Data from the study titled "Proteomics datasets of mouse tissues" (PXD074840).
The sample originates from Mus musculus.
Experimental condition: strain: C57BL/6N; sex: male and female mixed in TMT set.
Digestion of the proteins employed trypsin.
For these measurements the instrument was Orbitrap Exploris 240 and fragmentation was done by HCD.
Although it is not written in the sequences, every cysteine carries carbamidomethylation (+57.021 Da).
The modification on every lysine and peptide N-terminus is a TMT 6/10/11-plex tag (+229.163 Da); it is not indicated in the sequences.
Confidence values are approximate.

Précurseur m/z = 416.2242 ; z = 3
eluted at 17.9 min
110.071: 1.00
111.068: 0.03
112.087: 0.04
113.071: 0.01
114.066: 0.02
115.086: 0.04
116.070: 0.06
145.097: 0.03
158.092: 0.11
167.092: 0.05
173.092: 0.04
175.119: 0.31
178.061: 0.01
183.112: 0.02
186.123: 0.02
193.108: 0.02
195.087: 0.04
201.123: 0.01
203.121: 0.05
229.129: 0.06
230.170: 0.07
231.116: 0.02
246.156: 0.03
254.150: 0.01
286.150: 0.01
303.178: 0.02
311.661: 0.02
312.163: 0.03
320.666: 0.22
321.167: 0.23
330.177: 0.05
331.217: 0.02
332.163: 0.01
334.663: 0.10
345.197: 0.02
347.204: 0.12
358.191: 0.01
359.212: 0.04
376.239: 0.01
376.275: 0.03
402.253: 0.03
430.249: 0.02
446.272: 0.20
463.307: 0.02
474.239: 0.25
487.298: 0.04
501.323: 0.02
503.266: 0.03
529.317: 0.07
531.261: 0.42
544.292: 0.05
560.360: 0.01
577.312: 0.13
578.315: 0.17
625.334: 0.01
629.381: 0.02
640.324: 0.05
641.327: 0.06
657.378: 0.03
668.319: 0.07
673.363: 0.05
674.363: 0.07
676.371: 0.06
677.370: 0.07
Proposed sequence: EAASAPTTGGR (possible, 50%); DELAGTQQR (unlikely, 5%); something else (possible, 45%)
More than one peptide fits the precursor and some of the fragments.
Fragment assignments for the first candidate:
175.119 → y1
330.177 → y7^2
359.212 → b1
430.249 → b2
158.092 → y1-NH3
474.239 → y5-NH3
286.150 → y6-NH3^2
641.327 → y7-H2O
321.167 → y7-H2O^2
331.217 → a1
402.253 → a2
112.087 → Imm-R-NH3
230.170 → intact tag
Likely also present: EDGHMVTAR/3 at m/z 415.55, with y2 246.156, y3 347.204, y4 446.272, b3 531.261, y5 577.312, b4 668.319